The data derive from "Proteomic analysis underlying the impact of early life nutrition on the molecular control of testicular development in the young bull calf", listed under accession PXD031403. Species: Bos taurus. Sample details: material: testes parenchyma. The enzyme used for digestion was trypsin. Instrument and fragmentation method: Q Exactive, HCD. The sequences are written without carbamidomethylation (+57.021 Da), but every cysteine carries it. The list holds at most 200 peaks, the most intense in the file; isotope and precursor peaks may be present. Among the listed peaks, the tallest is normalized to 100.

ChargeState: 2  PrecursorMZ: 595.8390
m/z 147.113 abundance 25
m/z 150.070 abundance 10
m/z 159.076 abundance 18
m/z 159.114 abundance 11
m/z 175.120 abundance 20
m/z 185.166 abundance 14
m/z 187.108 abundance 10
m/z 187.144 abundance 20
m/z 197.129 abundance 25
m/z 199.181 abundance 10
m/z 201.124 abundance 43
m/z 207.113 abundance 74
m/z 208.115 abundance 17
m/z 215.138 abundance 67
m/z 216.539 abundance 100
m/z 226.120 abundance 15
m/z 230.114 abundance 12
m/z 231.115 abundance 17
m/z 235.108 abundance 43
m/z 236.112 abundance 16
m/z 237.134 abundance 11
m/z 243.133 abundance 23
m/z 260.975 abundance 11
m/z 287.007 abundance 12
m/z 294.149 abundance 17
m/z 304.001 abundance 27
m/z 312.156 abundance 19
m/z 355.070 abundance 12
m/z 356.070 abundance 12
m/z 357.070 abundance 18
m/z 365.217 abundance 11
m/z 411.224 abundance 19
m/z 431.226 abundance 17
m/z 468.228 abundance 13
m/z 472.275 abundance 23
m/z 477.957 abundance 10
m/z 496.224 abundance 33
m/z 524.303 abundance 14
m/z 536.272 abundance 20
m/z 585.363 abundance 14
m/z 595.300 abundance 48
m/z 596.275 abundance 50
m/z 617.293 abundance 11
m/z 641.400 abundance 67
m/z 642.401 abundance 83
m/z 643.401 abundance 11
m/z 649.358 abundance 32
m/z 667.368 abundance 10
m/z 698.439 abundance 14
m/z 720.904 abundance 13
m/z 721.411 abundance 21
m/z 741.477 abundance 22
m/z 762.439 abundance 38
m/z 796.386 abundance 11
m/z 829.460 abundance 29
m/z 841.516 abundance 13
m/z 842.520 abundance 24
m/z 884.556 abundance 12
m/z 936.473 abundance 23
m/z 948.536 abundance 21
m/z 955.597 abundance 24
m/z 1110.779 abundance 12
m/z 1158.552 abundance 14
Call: ELSVLLLEM[Oxidation]K (0.99)
Modifications: oxidation on M9
Molecular formula: C53H95N11O17S
Mass error: +0.5 ppm
Explained intensity: 22%
Backbone bonds with an ion: 6 of 9
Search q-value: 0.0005
Protein: Golgin B1 (GOLGB1, A0AAA9SMB5)
Protein positions: 567-576
Neutral mass: 1189.663 Da
Peaks accounted for: a2 = 215.138 | y6 = 762.439 | y5 = 649.358 | y1 = 147.113 | y4-CH4SO = 472.275 | b2 = 243.133 | y8 = 948.536 | y4 = 536.272 | b4-H2O = 411.224 | b3-H2O = 312.156 | y2 = 294.149 | b5-H2O = 524.303 | y6-CH4SO = 698.439